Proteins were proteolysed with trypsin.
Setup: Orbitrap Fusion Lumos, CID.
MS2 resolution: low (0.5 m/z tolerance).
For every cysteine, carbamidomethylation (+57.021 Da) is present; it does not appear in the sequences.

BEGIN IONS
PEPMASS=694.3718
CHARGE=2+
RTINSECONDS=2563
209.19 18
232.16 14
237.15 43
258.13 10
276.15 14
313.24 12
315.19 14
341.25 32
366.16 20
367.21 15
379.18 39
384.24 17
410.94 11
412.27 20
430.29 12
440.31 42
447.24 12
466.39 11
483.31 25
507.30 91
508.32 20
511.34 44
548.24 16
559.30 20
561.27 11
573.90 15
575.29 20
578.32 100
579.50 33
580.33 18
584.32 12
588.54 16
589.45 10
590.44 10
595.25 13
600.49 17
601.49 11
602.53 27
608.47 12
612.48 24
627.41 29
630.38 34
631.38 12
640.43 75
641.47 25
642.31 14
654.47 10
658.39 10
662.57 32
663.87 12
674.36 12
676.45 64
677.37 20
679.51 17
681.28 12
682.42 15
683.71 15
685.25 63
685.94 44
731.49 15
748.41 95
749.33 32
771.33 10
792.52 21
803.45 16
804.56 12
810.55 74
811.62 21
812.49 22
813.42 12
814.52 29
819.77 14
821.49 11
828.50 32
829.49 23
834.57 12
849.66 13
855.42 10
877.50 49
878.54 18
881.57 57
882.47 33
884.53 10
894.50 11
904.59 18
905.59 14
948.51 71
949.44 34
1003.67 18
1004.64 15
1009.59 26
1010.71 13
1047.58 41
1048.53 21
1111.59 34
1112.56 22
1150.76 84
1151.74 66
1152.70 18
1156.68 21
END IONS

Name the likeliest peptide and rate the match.
1. AGLVVAEGLAQM(ox)GR (prob. 0.99)

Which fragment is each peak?
578.32,y5+
748.41,y7+
507.30,y4+
640.43,b7+
810.55,b9+
948.51,y9+
685.25,p-H2O++
881.57,b10+
877.50,y8+
511.34,b6+
440.31,b5+
1047.58,y10+
379.18,y3+
630.38,y12++
949.44,y9+ isotope
579.50,y5+ isotope
882.47,b10+ isotope
341.25,b4+
749.33,y7+ isotope
1009.59,b11+
641.47,b7+ isotope
792.52,b9-H2O+
811.62,b9+ isotope
1048.53,y10+ isotope
1156.68,b12+
508.32,y4+ isotope
878.54,y8+ isotope
679.51,b8-H2O+
573.90,y11++
232.16,y2+
1010.71,b11+ isotope
674.36,y6-NH3+
313.24,a4+
561.27,y5-NH3+

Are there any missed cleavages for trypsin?
It has none.

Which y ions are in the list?
y2, y3, y4, y5, y7, y8, y9, y10, y11 and y12.